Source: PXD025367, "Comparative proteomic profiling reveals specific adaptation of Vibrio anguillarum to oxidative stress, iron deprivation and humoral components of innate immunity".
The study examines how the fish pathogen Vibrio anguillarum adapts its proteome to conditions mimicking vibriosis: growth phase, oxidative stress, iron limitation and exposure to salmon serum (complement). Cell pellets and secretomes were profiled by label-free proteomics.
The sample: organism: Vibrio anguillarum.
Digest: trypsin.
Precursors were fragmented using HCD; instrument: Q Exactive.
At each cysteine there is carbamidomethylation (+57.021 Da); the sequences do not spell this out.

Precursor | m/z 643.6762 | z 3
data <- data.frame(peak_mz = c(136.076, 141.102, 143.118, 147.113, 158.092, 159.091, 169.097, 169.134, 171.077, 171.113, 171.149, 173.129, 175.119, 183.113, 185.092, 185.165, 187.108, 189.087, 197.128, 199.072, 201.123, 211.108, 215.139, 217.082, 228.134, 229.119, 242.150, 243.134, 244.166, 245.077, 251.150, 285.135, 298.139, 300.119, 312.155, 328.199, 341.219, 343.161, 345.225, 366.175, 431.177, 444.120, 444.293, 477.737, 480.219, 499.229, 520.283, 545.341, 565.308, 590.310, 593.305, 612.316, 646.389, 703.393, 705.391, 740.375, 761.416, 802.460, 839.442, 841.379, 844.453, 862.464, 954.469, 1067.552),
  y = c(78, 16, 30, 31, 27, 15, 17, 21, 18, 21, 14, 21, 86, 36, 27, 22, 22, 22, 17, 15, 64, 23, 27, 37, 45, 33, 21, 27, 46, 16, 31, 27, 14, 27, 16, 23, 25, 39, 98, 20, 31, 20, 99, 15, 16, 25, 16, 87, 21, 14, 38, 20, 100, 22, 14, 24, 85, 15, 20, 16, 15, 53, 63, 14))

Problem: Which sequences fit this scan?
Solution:
1. LNDLHFVDITDTTVGLR (confidence 0.99)

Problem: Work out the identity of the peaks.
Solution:
175.12  y1
345.23  y3
444.29  y4
545.34  y5
646.39  y6
761.42  y7
862.46  y8
228.13  b2
343.16  b3
593.31  b5
740.38  b6
839.44  b7
954.47  b8
477.74  b8^2
1067.55  b9
158.09  y1-NH3
328.20  y3-NH3
844.45  y8-H2O
211.11  b2-NH3
565.31  a5
143.12  internal GL-CO
171.11  internal GL
173.13  internal TV-CO
183.11  internal TV-H2O
189.09  internal TD-CO
197.13  internal IT-H2O
199.07  internal TD-H2O
201.12  internal TV
215.14  internal IT
217.08  internal TD
229.12  internal DL
251.15  internal LH
285.14  internal HF
366.18  internal DLH
480.22  internal NDLH
499.23  internal HFVD

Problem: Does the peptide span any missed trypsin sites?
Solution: It has none.

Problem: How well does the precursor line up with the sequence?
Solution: Since the calculated m/z is 643.6741, the error works out to +3.3 ppm.

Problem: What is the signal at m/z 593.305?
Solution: Peak at m/z 593.305, assigned b5: the first 5 residues (LNDLH), charge 1+.

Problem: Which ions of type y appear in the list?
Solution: y1, y3, y4, y5, y6, y7 and y8.